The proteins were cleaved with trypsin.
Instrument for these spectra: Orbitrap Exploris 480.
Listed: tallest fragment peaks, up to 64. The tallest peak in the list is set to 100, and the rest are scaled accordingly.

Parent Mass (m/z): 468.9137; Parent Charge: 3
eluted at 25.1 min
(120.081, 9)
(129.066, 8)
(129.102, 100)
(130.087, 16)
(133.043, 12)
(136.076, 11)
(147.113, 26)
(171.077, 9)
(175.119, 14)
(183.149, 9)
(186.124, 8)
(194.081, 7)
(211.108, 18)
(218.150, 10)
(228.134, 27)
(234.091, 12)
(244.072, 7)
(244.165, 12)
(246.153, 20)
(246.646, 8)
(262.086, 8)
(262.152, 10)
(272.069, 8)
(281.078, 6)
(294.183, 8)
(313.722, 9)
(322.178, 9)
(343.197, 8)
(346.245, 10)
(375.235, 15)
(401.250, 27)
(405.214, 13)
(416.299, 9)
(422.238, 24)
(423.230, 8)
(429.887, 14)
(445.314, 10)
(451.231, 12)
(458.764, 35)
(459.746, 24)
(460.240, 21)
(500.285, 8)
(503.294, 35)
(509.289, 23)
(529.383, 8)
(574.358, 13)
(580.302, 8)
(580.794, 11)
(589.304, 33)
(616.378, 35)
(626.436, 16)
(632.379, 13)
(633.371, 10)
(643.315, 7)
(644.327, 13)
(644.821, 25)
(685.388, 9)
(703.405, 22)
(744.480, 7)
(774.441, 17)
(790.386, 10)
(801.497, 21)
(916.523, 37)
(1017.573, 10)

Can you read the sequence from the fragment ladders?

The 3+ precursor at m/z 468.9137 corresponds to a neutral mass of 1403.719 Da.

y-ion ladder, read starting at the C-terminus, from H2O plus a proton (19.018):
y1 175.119: +156.101 = R
y2 262.152: +87.033 = S
y3 375.235: +113.083 = L/I
y4 503.294: +128.059 = Q
y5 616.378: +113.084 = L/I
y6 744.480: +128.102 = K
y7 801.497: +57.017 = G
y8 916.523: +115.026 = maybe D
y9 1017.573: +101.050 = T
Last y ion to whole peptide (MH+): 387.15 = a stretch of undetermined residues

Combined: [gap 387.15]T[gap 115.026]GKLQLSR. These steps give only the mass of each gap. Any L could be I.

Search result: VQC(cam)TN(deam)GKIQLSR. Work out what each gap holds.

Gap 387.15 -> VQC(cam) (387.158)
Gap 115.026 -> N(deam) (115.027)
The peptide's calculated mass is 1403.719 Da.

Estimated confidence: confident, 99%
What each peak is:
  133.04 Imm-C(cam)
  175.12 y(1)
  186.12 internal-GK
  211.11 b(2)-NH3
  228.13 b(2)
  234.09 internal-C(cam)T-CO
  262.09 internal-C(cam)T
  262.15 y(2)
  375.24 y(3)
  401.25 y(7)++
  458.76 y(8)++
  500.29 y(9)-H2O++
  503.29 y(4)
  509.29 y(9)++
  580.30 y(10)-H2O++
  580.79 y(10)-NH3++
  589.30 y(10)++
  616.38 y(5)
  644.33 y(11)-H2O++
  644.82 y(11)-NH3++
  744.48 y(6)
  801.50 y(7)
  916.52 y(8)
  1017.57 y(9)